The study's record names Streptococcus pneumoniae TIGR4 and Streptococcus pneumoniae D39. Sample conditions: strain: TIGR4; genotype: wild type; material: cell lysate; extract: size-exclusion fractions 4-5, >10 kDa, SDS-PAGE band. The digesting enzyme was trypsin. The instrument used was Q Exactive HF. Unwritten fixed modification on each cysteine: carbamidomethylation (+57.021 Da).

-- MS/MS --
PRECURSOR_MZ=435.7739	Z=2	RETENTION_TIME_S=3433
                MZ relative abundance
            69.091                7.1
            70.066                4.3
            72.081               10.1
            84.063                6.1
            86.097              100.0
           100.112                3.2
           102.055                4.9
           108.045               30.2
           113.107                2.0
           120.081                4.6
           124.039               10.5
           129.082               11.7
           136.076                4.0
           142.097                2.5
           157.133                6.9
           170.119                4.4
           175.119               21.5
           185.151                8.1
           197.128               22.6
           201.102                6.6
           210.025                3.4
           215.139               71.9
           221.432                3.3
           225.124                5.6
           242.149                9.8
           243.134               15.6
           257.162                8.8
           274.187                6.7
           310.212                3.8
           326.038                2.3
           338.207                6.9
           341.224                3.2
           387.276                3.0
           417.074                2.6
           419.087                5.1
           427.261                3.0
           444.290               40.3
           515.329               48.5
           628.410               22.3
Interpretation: EIIAGLVR
ID confidence: 99%
Modifications: none | Elemental formula: C39H71N11O11 | Precursor error: -0.2 ppm | Backbone bonds with an ion: 6 of 7 | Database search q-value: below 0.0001 | From protein: Polyribonucleotide nucleotidyltransferase (pnp, Q04LT4) | Position in protein: 613-620 | Organism: Streptococcus pneumoniae | Residues whose order the peaks leave open: E1-I2
Fragment assignments: 175.119 = y1 | 274.187 = y2 | 387.276 = y3 | 444.290 = y4 | 515.329 = y5 | 628.410 = y6 | 243.134 = b2 | 427.261 = b4 | 257.162 = y2-NH3 | 225.124 = b2-H2O | 338.207 = b3-H2O | 102.055 = a1 | 215.139 = a2 | 242.149 = internal IAG | 72.081 = immonium V | 86.097 = immonium L/I